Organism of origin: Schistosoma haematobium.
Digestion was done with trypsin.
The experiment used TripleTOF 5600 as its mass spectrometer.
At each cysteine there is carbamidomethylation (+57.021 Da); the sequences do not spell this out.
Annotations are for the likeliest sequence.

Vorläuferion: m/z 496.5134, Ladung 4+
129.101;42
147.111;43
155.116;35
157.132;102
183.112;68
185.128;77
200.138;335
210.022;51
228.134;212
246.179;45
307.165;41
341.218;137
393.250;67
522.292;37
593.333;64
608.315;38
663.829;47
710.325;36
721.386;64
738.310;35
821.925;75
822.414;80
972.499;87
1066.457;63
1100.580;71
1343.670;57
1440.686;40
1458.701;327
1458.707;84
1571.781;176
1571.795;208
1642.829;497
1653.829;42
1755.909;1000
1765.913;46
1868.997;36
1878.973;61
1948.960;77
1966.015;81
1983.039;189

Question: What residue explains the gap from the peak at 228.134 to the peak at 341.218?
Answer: Between the peaks lies a gap of 113.084, matching leucine or isoleucine (L/I), for which the residue mass is 113.084.

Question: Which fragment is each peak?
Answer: y1 at 147.111; y2 at 246.179; y3 at 393.250; y4 at 522.292; y5 at 593.333; y6 at 721.386; y9 at 972.499; y10 at 1100.580; y11^2+ at 608.315; y12 at 1343.670; y13 at 1458.701; y14 at 1571.781; y15 at 1642.829; y15^2+ at 821.925; y16 at 1755.909; y17 at 1868.997; b2 at 228.134; b3 at 341.218; y1-H2O at 129.101; y12-NH3^2+ at 663.829; y13-H2O at 1440.686; a2 at 200.138; precursor at 1983.039; int LA-CO at 157.132; int LA at 185.128

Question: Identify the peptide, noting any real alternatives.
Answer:
1. NLLAIDQDKGGHQAEFVK, 99%

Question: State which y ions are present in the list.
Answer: y1, y2, y3, y4, y5, y6, y9, y10, y11, y12, y13, y14, y15, y16 and y17.

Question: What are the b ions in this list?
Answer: b2 and b3.